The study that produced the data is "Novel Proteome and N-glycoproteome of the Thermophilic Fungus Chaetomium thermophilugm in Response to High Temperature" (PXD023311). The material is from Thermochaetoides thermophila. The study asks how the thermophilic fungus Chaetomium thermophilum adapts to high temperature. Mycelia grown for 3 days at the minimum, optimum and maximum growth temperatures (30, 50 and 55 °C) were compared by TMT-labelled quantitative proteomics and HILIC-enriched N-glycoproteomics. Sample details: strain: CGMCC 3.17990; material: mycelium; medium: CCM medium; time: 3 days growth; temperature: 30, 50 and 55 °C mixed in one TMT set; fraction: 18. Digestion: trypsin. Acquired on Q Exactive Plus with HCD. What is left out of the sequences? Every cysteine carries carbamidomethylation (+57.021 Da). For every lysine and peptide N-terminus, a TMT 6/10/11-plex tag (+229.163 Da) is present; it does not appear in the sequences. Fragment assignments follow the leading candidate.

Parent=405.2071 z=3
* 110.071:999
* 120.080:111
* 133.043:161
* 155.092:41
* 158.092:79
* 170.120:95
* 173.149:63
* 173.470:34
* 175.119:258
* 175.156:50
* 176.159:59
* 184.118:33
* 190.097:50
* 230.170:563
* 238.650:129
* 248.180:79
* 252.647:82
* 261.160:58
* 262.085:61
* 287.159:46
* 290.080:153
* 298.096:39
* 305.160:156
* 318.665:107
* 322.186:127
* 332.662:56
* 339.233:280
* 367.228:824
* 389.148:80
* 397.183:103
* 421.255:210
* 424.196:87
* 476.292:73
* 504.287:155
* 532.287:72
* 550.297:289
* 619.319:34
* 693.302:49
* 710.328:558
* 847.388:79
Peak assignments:
- 175.119: y1 +R
- 322.186: y2 +F
- 421.255: y3 +V
- 550.297: y4 +E
- 710.328: y5 +C
- 847.388: y6 +H
- 424.196: y6++
- 367.228: b1 +H
- 184.118: b1++
- 504.287: b2 +H
- 252.647: b2++
- 332.662: b3++ +C
- 397.183: b4++ +E
- 158.092: y1-NH3
- 305.160: y2-NH3
- 532.287: y4-H2O
- 693.302: y5-NH3
- 339.233: a1
- 476.292: a2
- 262.085: internal-CE-CO
- 290.080: internal-CE
- 298.096: internal-HC
- 389.148: internal-CEV
- 110.071: H immonium
- 120.080: F immonium
- 133.043: C(cam) immonium
- 230.170: whole tag
Best candidate: HHCEVFR
Chance of being right: 0.99
PTMs: only the fixed ones; Elemental formula: C50[13C]4H81N16[15N]O13S; Mass error: -2.5 ppm; Intensity explained: 87%; Backbone bonds with an ion: 6 of 6; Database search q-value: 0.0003; Protein: Uncharacterized protein (CTHT_0052600, G0SDQ3); Protein positions: 232-238; Species: Chaetomium thermophilum; Neutral mass: 1212.599 Da; Residues the ladder does not order: none